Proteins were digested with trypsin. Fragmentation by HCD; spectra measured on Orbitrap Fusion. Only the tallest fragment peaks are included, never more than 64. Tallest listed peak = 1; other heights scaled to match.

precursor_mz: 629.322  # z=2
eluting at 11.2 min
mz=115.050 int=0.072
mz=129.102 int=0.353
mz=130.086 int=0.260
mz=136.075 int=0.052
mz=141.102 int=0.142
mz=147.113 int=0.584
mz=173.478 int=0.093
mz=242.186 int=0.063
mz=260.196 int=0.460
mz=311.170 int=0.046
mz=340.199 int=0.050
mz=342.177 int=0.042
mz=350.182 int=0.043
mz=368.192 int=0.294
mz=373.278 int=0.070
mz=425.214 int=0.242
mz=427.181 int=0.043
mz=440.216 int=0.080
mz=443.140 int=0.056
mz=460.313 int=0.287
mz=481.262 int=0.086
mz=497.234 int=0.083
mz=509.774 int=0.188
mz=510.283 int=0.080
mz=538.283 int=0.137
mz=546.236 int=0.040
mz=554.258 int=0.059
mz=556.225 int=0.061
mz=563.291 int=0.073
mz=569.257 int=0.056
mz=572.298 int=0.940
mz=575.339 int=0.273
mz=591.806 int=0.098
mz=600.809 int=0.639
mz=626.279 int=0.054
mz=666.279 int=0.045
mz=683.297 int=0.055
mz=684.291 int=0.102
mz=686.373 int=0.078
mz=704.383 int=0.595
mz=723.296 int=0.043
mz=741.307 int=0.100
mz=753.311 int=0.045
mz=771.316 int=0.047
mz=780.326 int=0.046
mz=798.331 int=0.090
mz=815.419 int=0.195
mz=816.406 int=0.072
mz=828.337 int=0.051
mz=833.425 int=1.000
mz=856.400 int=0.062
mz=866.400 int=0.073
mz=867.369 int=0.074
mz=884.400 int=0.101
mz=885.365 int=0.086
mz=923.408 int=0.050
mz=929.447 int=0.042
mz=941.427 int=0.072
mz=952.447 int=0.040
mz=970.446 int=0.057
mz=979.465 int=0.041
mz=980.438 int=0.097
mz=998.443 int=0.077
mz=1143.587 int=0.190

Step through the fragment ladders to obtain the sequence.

Converting the precursor at m/z 629.322 (2+) to neutral mass gives 1256.629 Da.

y ladder as read from the C-terminus, with water plus a proton (19.018) as the base:
y1 147.113: +128.095 = K
y2 260.196: +113.083 = L/I
y3 373.278: +113.082 = L/I
y4 460.313: +87.035 = S
y5 575.339: +115.026 = D
y6 704.383: +129.044 = E
y7 833.425: +129.042 = E
Taking the last y ion from MH+ leaves 424.21 = a gap that this step does not resolve

Reading from the N-terminal end, the b series starts at a proton (1.007):
b(n) 425.214: +424.207 = a gap that this step does not resolve
b(n) 554.258: +129.044 = E
b(n) 683.297: +129.039 = E
b(n) 798.331: +115.034 = D
b(n) 885.365: +87.034 = S
b(n) 998.443: +113.078 = L/I
The whole peptide (MH+ - H2O) lies 241.18 above the last b ion, matching a gap, perhaps K + L/I

Sequence with mass gaps: {424.207}EEDSLLK. L = Leu or Ile.

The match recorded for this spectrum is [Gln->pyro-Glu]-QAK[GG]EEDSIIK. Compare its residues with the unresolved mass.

[Gln->pyro-Glu]-QAK[GG] accounts for the 424.207 gap (calc. 424.207).
The whole peptide comes to 1256.625 Da, against 1256.629 measured.

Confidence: confident, 99%
Fragment ions: [(147.113, "y1"), (260.196, "y2"), (373.278, "y3"), (460.313, "y4"), (575.339, "y5"), (704.383, "y6"), (833.425, "y7"), (538.283, "y8++"), (425.214, "b3"), (554.258, "b4"), (683.297, "b5"), (798.331, "b6"), (885.365, "b7"), (998.443, "b8"), (129.102, "y1-H2O"), (130.086, "y1-NH3"), (242.186, "y2-H2O"), (686.373, "y6-H2O"), (815.419, "y7-H2O"), (980.438, "b8-H2O"), (970.446, "a8")]